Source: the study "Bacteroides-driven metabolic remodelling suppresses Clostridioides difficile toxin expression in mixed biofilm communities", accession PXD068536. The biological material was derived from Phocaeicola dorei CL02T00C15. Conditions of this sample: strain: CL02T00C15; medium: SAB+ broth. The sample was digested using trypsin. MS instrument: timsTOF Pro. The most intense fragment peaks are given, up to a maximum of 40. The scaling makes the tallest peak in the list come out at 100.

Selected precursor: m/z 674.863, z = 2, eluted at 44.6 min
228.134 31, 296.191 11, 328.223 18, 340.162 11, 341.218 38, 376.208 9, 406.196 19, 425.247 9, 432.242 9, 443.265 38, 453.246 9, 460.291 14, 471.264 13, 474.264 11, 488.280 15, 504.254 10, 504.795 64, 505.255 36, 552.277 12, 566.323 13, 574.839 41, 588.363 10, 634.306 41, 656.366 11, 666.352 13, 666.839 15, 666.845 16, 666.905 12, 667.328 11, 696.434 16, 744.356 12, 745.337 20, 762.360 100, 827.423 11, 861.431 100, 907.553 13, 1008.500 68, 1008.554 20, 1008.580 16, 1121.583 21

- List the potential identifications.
  * LNLFVQEVGSDK [0.99]

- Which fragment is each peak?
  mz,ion
406.20,y4
505.26,y5
634.31,y6
762.36,y7
861.43,y8
1008.50,y9
1121.58,y10
228.13,b2
341.22,b3
488.28,b4
744.36,y7-H2O
745.34,y7-NH3
471.26,b4-NH3
827.42,b7-NH3
460.29,a4
666.35,parent-NH3 2+

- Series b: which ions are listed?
  b2, b3 and b4.

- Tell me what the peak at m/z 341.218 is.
  m/z 341.218 is due to b3, that is, the first 3 residues (LNL), charge 1+.